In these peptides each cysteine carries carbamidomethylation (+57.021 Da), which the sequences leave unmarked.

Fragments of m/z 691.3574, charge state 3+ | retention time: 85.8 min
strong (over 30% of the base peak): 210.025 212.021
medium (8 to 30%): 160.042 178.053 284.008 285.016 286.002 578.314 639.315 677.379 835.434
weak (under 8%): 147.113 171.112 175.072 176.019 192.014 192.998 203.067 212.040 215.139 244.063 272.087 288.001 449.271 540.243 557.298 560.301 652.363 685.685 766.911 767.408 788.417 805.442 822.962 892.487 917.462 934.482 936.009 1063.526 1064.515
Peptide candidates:
1) DSSIHVKELEEQVESSKK, probability 99%
PTMs: none; Calculated mass: 2071.0433 Da; Bonds covered: 12 of 17; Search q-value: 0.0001; Measured neutral mass: 2071.050 Da
Marked peaks: y1 = 147.113, y4 = 449.271, y5 = 578.314, y6 = 677.379, y7 = 805.442, y8 = 934.482, y9 = 1063.526, y13++ = 766.911, y14++ = 835.434, b2 = 203.067, b5 = 540.243, b6 = 639.315, b7 = 767.408, y5-H2O = 560.301, y7-NH3 = 788.417, y8-NH3 = 917.462, b3-H2O = 272.087, a2 = 175.072, p-NH3+++ = 685.685

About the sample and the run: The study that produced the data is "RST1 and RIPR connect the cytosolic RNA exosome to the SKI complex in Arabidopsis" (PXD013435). Biological source: Arabidopsis thaliana. Co-immunoprecipitation proteomics in Arabidopsis flower buds to identify partners of the cytosolic RNA exosome. GFP-tagged RST1, RIPR, RRP41, RRP45B/CER7 and RRP45A were used as baits, compared with control IPs (wild type or free GFP with anti-GFP antibodies, and anti-HA IPs). Conditions of this sample: strain: Col-0; material: flower buds. The sample was digested using trypsin. The instrument was Q Exactive.